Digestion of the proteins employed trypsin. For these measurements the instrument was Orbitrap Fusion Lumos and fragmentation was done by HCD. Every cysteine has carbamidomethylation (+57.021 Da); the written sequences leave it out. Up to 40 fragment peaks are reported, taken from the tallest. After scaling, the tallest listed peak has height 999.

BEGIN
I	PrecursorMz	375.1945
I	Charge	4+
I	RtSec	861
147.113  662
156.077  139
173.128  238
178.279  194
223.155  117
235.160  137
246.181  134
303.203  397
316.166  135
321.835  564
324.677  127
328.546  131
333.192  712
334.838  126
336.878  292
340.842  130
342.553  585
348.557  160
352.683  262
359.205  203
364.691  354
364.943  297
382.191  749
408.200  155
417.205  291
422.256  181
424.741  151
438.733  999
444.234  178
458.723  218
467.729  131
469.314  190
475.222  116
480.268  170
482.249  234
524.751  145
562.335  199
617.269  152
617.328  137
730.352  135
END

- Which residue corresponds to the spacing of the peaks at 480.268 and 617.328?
  Gap of 137.060 observed, consistent with residue mass 137.059 for histidine (H).

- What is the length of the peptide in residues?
  13 amino acid residues.

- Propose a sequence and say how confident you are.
  VSRHHSETNFGVK - 0.99

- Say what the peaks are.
  * 147.113 = y1
* 303.203 = y3
* 417.205 = b7^2+
* 352.683 = b6^2+
* 458.723 = b8-H2O^2+
* 480.268 = b4
* 408.200 = b7-H2O^2+
* 524.751 = b9^2+
* 617.328 = b5
* 246.181 = y2
* 467.729 = b8^2+

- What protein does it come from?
  NHS-like protein 2 (NHSL2, Q5HYW2, Homo sapiens), residues 796 to 808.

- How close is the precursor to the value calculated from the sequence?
  By calculation the m/z is 375.1944, which means an error of +0.3 ppm.